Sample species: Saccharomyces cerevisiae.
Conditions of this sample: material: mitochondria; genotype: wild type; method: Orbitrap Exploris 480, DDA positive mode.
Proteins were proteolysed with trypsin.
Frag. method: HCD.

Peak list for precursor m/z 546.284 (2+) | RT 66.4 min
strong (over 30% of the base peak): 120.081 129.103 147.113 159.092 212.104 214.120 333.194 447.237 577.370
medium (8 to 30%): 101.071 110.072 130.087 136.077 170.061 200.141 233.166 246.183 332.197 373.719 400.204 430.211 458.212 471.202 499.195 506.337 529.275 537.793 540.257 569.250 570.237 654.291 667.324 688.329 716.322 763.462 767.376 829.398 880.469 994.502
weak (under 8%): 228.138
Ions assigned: y1 147.11 | y4 540.26 | y5 654.29 | y6 767.38 | y7 880.47 | y8 994.50 | b2 212.10 | y1-H2O 129.10 | y1-NH3 130.09 | Imm-F 120.08
Possible identities:
1. PNILNMFDK - 99%
PTMs: none | Chemical formula: C49H78N12O14S | Precursor neutral mass: 1090.553 Da | Termini: one end was not made by the enzyme | Order taken from the database: M6-D8